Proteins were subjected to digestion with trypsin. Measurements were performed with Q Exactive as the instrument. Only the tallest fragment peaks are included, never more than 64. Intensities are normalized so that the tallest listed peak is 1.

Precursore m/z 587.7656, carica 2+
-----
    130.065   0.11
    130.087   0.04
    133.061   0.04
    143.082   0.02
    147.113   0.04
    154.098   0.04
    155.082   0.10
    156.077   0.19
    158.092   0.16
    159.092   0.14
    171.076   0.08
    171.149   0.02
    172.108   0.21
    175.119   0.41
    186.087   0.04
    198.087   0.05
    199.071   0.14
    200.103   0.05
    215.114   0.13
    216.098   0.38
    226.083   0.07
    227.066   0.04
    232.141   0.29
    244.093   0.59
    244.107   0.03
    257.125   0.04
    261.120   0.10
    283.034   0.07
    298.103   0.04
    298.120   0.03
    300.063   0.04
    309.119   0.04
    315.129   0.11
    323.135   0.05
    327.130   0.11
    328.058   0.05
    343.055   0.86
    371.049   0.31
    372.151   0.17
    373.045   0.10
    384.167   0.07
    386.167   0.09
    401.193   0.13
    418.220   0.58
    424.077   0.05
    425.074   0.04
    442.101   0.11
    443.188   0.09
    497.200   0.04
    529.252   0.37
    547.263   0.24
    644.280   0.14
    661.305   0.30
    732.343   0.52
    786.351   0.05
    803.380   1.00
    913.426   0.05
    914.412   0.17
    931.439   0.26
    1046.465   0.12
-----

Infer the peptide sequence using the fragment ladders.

The precursor has m/z 587.7656 and charge 2+, which gives a neutral mass of 1173.517 Da.

y series, read from the C-terminus, starting from water plus a proton (19.018):
y1 175.119: +156.101 = R
y2 232.141: +57.022 = G
y3 418.220: +186.079 = W
y4 547.263: +129.043 = E
y5 661.305: +114.042 = N
y6 732.343: +71.038 = A
y7 803.380: +71.037 = A
y8 931.439: +128.059 = Q
y9 1046.465: +115.026 = D
Remaining mass between the last y ion and MH+: 128.06 = A with the terminal +57.02

b-ion ladder, read starting at the N-terminus, from a single proton (1.007):
b2 244.093: +243.086 = a mass that would fit D + Q, or E + N, or G + W
b3 372.151: +128.058 = Q
b4 443.188: +71.037 = A

Sequence matched: (cam)-ADQAANEWGR (theoretical mass 1173.516 Da).

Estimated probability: 90%
Fragment matches: 143.08 is int(AA) | 158.09 is y1-NH3 | 159.09 is imm W | 172.11 is int(QA-CO) | 175.12 is y1 | 186.09 is int(AN) | 200.10 is int(QA) | 215.11 is y2-NH3 | 216.10 is a2 | 226.08 is b2-H2O | 232.14 is y2 | 244.09 is b2 | 244.11 is int(WG) | 257.13 is int(AAN) | 315.13 is int(DQA) | 372.15 is b3 | 386.17 is int(DQAA) | 401.19 is y3-NH3 | 418.22 is y3 | 443.19 is b4 | 497.20 is b5-NH3 | 529.25 is y4-H2O | 547.26 is y4 | 644.28 is y5-NH3 | 661.31 is y5 | 732.34 is y6 | 786.35 is y7-NH3 | 803.38 is y7 | 913.43 is y8-H2O | 914.41 is y8-NH3 | 931.44 is y8 | 1046.47 is y9